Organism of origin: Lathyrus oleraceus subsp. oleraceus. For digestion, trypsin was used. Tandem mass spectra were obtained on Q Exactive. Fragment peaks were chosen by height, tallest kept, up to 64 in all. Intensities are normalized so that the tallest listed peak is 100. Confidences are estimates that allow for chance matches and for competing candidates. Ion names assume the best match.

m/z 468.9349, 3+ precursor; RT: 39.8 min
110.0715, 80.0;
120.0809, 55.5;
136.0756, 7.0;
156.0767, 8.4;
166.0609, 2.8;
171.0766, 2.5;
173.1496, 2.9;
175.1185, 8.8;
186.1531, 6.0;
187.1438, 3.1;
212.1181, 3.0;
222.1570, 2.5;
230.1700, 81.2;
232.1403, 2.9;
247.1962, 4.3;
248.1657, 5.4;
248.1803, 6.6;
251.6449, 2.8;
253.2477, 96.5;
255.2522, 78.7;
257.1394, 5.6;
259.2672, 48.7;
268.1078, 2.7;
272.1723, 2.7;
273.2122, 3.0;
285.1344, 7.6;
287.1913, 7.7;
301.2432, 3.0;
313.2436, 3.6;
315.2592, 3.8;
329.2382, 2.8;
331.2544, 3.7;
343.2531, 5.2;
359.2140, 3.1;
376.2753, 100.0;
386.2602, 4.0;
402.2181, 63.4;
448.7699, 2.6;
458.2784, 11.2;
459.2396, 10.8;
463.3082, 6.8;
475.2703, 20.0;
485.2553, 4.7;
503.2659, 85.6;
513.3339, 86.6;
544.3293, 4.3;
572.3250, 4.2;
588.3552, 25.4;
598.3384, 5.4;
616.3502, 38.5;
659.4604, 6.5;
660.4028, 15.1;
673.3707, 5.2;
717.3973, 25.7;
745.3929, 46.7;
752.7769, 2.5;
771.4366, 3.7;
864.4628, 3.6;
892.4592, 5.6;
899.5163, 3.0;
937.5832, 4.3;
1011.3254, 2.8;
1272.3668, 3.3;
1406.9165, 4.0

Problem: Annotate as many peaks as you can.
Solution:
y1 +K(+229.16) 376.2753
y2 +H 513.3339
y3 +F 660.4028
b1 +(+229.16)-G 287.1913
b2 +D 402.2181
b3 +T 503.2659
b4 +L 616.3502
b5 +E 745.3929
b6 +F 892.4592
y4-H2O 771.4366
b3-H2O 485.2553
b4-H2O 598.3384
a3 475.2703
a4 588.3552
a5 717.3973
a6 864.4628
internal-FH-CO 257.1394
internal-FH 285.1344
imm H 110.0715
imm F 120.0809
cleaved tag 230.1700

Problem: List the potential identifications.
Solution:
* (+229.16)-GDTLEFHK(+229.16) [99%]

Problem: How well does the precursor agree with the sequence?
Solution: By calculation the m/z is 468.9344, which means an error of +1.0 ppm.